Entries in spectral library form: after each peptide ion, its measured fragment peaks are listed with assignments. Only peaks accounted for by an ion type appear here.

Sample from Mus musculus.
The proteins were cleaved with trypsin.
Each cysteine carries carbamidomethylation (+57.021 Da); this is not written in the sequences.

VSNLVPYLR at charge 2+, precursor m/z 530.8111
mz[112.087]=248 <Imm-R-NH3>;
mz[136.075]=1221 <Imm-Y>;
mz[158.092]=574 <y1-NH3+>;
mz[159.113]=1349 <a2+>;
mz[175.119]=2957 <y1+>;
mz[187.107]=828 <b2+>;
mz[283.140]=739 <b3-H2O+>;
mz[288.204]=262 <y2+>;
mz[301.151]=1633 <b3+>;
mz[315.166]=1101 <int(SNL)>;
mz[327.202]=524 <int(NLV)>;
mz[374.204]=293 <int(PYL)>;
mz[386.240]=955 <a4+>;
mz[414.235]=1034 <b4+>;
mz[548.318]=10000 <y4+>;
mz[647.385]=3467 <y5+>;
mz[760.469]=1442 <y6+>;
mz[874.514]=2153 <y7+>;
mz[944.520]=335 <y8-NH3+>;
mz[961.545]=1592 <y8+>
Confidence: 0.99

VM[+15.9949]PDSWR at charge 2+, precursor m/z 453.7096
mz[112.087]=402 <Imm-R-NH3>;
mz[158.092]=609 <y1-NH3+>;
mz[159.091]=477 <Imm-W>;
mz[175.119]=3713 <y1+>;
mz[183.113]=1153 <b2-CH4SO+>;
mz[247.110]=1714 <b2+>;
mz[330.659]=555 <y5++>;
mz[361.198]=275 <y2+>;
mz[421.710]=765 <parent-CH4SO++>;
mz[448.230]=3015 <y3+>;
mz[563.259]=555 <y4+>;
mz[643.283]=629 <y5-NH3+>;
mz[660.309]=10000 <y5+>;
mz[743.347]=273 <y6-CH4SO+>
Confidence: 0.99